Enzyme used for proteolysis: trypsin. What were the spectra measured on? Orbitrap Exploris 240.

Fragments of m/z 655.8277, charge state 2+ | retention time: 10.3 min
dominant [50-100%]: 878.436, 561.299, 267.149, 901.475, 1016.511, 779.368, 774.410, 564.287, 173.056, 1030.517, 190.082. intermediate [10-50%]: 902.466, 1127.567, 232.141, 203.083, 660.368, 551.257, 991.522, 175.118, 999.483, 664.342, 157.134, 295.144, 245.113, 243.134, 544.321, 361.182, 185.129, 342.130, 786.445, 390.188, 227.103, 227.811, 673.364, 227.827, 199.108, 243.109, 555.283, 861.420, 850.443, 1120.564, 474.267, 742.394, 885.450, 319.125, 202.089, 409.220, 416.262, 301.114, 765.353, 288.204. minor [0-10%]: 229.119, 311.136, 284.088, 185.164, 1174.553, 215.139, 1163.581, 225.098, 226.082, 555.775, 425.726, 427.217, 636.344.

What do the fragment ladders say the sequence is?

The neutral mass of the precursor (m/z 655.8277, 2+) is 1309.641 Da.

y-ion series, C-terminus onward, starting at 19.018 (water plus a proton):
y1 175.118: +156.100 = R
y2 232.141: +57.023 = G
y3 361.182: +129.041 = E
y4 474.267: +113.085 = L/I
y5 561.299: +87.032 = S
y6 660.368: +99.069 = V
y7 774.410: +114.042 = N
y8 902.466: +128.056 = Q
y9 1016.511: +114.045 = N
y10 1163.581: +147.070 = F
MH+ minus the last y ion: 147.07 = F

The match is the peptide FFNQNVSLEGR. Its calculated mass is 1309.641 Da. Caveat: nothing in these steps tells L from I.

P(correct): 0.99
Peaks accounted for: [(175.118, "y1"), (232.141, "y2"), (267.149, "a2"), (295.144, "b2"), (361.182, "y3"), (474.267, "y4"), (561.299, "y5"), (660.368, "y6"), (774.410, "y7"), (885.450, "y8-NH3"), (902.466, "y8"), (999.483, "y9-NH3"), (1016.511, "y9"), (1163.581, "y10")]